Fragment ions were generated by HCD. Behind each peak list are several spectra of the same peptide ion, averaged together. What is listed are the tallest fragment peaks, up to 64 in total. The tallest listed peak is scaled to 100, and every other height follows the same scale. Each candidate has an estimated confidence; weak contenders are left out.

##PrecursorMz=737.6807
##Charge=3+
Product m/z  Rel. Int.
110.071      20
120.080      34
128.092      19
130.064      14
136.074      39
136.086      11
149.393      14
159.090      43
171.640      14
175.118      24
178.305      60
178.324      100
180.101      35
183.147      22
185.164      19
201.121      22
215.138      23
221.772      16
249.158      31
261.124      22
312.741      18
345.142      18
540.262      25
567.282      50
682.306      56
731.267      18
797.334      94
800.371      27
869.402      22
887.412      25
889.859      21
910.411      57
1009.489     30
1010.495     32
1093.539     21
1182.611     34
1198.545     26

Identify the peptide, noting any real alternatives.
#1 LM(ox)PELAESWEVLDN(deam)GATYR [very high]

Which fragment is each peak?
[(797.334, "y7"), (910.411, "y8"), (682.306, "y6"), (567.282, "y5"), (159.090, "imm W"), (136.074, "imm Y"), (1010.495, "y9 M+1"), (1009.489, "y9"), (800.371, "b7"), (540.262, "internal PELAE"), (887.412, "b8"), (175.118, "y1"), (261.124, "b2"), (869.402, "b8-H2O"), (345.142, "internal N(deam)GAT")]

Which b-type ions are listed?
b2, b7 and b8.

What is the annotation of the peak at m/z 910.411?
Ion: y8. m/z: 910.411. Corresponds to the last 8 residues (LDNGATYR), charge 1+.